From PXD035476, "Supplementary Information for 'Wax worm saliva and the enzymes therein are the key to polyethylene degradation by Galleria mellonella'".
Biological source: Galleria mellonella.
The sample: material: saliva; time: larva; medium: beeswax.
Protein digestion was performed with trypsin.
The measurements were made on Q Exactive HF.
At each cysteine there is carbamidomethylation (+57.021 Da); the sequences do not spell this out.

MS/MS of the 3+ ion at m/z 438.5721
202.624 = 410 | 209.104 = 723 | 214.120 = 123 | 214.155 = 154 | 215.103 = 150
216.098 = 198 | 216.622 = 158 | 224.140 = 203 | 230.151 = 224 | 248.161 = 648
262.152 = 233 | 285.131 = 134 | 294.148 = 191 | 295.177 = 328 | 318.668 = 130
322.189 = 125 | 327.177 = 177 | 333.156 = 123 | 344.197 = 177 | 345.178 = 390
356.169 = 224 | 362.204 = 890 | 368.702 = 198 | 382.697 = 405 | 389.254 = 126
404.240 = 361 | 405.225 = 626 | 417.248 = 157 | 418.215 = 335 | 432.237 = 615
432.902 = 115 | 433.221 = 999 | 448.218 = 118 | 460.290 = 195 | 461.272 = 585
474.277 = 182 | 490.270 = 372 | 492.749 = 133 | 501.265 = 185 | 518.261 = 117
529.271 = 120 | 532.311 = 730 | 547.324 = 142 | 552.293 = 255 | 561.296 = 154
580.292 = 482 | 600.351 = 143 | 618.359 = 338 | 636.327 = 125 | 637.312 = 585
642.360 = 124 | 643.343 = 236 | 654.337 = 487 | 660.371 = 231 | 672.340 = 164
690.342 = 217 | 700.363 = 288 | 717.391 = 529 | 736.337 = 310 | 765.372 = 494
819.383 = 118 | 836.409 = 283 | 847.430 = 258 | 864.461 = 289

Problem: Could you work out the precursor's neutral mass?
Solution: First m/z − 1.00728, then × 3: 1312.694 Da.

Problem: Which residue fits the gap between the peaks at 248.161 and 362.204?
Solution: Gap 114.043: asparagine (N), residue mass 114.043.

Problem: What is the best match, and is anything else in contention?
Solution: QLAHFGQAVNTK
Confidence: 0.99

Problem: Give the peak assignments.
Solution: 209.104 [internal-AH]; 214.120 [internal-VN]; 214.155 [a2]; 216.098 [internal-NT]; 216.622 [b4-H2O^2]; 224.140 [b2-H2O]; 230.151 [y2-H2O]; 248.161 [y2]; 295.177 [b3-H2O]; 318.668 [b6-H2O^2]; 322.189 [internal-LAH]; 333.156 [internal-FGQ]; 344.197 [y3-H2O]; 345.178 [y3-NH3]; 362.204 [y3]; 382.697 [b7-H2O^2]; 418.215 [b8-H2O^2]; 432.237 [b4-H2O]; 433.221 [b4-NH3]; 461.272 [y4]; 492.749 [y9-NH3^2]; 501.265 [y9^2]; 532.311 [y5]; 580.292 [b5-NH3]; 636.327 [b6-H2O]; 637.312 [b6-NH3]; 642.360 [y6-H2O]; 643.343 [y6-NH3]; 654.337 [b6]; 660.371 [y6]; 700.363 [y7-NH3]; 717.391 [y7]; 765.372 [b7-NH3]; 836.409 [b8-NH3]; 847.430 [y8-NH3]; 864.461 [y8]

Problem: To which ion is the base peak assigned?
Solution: The ion b4-NH3 gives the peak at m/z 433.221; it corresponds to the first 4 residues (QLAH), charge 1+ after loss of ammonia.

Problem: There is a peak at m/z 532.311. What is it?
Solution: The ion y5 gives the peak at m/z 532.311; it corresponds to the last 5 residues (AVNTK), charge 1+.